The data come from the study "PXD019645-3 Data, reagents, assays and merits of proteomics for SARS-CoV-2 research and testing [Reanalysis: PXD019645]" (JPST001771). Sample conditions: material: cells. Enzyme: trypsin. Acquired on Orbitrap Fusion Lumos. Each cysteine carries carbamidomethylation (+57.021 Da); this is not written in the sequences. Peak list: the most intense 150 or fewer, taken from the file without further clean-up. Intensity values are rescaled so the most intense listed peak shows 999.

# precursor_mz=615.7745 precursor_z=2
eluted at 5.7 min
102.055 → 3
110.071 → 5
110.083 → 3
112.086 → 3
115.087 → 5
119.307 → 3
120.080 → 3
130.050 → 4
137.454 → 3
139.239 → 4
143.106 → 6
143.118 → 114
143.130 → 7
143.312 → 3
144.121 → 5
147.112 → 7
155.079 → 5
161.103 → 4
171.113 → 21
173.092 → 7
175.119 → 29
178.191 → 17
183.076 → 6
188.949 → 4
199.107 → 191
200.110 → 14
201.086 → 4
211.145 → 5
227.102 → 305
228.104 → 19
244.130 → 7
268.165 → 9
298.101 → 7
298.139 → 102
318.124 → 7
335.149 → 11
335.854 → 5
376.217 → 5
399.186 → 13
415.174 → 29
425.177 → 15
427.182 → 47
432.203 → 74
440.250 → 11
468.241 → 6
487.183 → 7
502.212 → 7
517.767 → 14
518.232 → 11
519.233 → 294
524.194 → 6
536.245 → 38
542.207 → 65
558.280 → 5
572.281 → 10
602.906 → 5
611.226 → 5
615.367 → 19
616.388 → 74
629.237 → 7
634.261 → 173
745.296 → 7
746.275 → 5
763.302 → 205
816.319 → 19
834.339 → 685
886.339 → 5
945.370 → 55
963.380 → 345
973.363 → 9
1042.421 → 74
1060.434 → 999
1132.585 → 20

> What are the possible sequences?
GLPEAEDSPCR (prob. 99%)

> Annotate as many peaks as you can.
1060.434 is y(9); 834.339 is y(7); 963.380 is y(8); 227.102 is int(PE); 519.233 is y(4); 763.302 is y(6); 199.107 is int(PE-CO); 634.261 is y(5); 143.118 is a(2); 298.139 is int(PEA); 432.203 is y(3); 1042.421 is y(9)-H2O; 542.207 is int(PEAED); 945.370 is y(8)-H2O; 427.182 is int(PEAE); 175.119 is y(1); 415.174 is y(3)-NH3; 171.113 is b(2); 228.104 is int(PE) iso1; 200.110 is int(PE-CO) iso1; 440.250 is a(5); 335.149 is y(2); 268.165 is b(3); 745.296 is y(6)-H2O; 629.237 is int(PEAEDS); 173.092 is int(EA-CO); 318.124 is y(2)-NH3; 502.212 is y(4)-NH3; 183.076 is int(EA-H2O); 468.241 is b(5); 144.121 is a(2) iso1; 746.275 is y(6)-NH3; 211.145 is int(LP); 201.086 is int(EA); 102.055 is Imm-E; 112.086 is Imm-R-NH3

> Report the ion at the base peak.
For m/z 1060.434, the assignment is y(9): the last 9 residues (PEAEDSPCR), charge 1+.

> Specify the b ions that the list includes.
b2, b3 and b5.

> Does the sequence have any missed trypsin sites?
Missed cleavages: none.